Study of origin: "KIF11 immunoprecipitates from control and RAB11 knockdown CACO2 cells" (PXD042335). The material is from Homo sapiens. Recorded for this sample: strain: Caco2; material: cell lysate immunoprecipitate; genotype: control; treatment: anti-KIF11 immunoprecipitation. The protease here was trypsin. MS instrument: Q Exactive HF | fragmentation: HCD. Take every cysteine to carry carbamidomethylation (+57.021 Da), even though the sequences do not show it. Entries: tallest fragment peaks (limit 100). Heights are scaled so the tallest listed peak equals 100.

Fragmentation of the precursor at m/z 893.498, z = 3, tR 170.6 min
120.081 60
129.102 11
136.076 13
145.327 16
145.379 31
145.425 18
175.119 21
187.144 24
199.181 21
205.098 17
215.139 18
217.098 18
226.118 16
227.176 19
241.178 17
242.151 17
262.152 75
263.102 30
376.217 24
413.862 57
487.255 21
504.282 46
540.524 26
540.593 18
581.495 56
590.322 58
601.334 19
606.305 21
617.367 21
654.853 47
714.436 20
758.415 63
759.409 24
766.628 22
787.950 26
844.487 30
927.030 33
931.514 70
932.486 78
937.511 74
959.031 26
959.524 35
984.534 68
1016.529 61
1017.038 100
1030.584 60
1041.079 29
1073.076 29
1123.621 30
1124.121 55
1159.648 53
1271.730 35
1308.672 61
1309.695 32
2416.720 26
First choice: LTPRPTAAELEEVLQVNSLIQTQK
Match probability: 90%
PTMs: none
Molecular formula: C117H200N32O39
Theoretical neutral mass: 2677.4650 Da
Protein: Extended synaptotagmin-1 (ESYT1, Q9BSJ8)
Location: 768-791
Observed mass: 2677.472 Da
Fragment annotation:
376.217 → y3 +TQK
504.282 → y4 +Q
617.367 → y5 +I
931.514 → y8 +NSL
1030.584 → y9 +V
1271.730 → y11 +LQ
215.139 → b2 +LT
937.511 → b9
590.322 → b11^2 +LE
1308.672 → b12 +E
654.853 → b12^2
129.102 → y1-H2O
487.255 → y4-NH3
187.144 → a2